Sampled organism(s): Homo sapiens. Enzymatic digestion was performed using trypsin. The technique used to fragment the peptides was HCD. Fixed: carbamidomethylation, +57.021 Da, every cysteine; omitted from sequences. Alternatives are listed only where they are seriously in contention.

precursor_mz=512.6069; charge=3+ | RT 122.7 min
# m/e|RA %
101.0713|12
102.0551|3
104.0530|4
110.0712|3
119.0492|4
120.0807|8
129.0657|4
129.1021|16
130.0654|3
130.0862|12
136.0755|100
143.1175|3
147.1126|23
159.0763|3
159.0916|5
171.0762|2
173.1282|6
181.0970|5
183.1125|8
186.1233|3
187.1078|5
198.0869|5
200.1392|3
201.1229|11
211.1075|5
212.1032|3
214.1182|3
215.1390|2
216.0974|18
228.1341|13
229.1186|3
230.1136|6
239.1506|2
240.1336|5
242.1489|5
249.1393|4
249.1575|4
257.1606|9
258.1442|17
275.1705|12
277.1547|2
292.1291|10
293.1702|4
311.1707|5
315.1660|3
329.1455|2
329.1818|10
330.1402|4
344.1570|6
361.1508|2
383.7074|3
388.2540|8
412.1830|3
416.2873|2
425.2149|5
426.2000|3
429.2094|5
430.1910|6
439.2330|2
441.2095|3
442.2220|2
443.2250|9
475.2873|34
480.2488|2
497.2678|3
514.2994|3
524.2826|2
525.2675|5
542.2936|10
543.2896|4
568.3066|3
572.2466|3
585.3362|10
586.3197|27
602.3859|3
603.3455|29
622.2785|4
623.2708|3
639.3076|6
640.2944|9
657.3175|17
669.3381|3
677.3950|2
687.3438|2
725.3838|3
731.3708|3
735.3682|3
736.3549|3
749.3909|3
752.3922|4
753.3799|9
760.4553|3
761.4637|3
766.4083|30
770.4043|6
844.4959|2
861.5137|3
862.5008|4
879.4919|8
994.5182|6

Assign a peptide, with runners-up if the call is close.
{"LNTNVDLYQSLQK": "99%"}

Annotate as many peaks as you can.
y1 (147.1126), y2 (275.1705), y3 (388.2540), y4 (475.2873), y5 (603.3455), y6 (766.4083), y6^2 (383.7074), y7 (879.4919), y8 (994.5182), b2 (228.1341), b3 (329.1818), b4 (443.2250), b5 (542.2936), b6 (657.3175), b7 (770.4043), y1-18 (129.1021), y1-17 (130.0862), y2-18 (257.1606), y2-17 (258.1442), y5-18 (585.3362), y5-17 (586.3197), y5-18^2 (293.1702), b2-17 (211.1075), b3-18 (311.1707), b4-18 (425.2149), b4-17 (426.2000), b5-18 (524.2826), b5-17 (525.2675), b6-18 (639.3076), b6-17 (640.2944), b7-18 (752.3922), b7-17 (753.3799), a2 (200.1392), a5 (514.2994), int SL-28 (173.1282), int SL-18 (183.1125), int NV-28 (186.1233), int NT-18 (198.0869), int SL (201.1229), int NV (214.1182), int NT (216.0974), int DL (229.1186), int LQ (242.1489), int LY-28 (249.1575), int LY (277.1547), int YQ (292.1291), int TNV (315.1660), int NVD (329.1455), int NTN (330.1402), int NTNV (429.2094), int TNVD (430.1910), imm. Q (101.0713), imm. Y (136.0755)
Probable co-eluting peptide: TQNPMVTGTSVLGVK (3+, m/z 511.28): b2 (230.1136), b3 (344.1570), y4 (416.2873), b4 (441.2095), b5 (572.2466), y6 (602.3859), y8 (760.4553)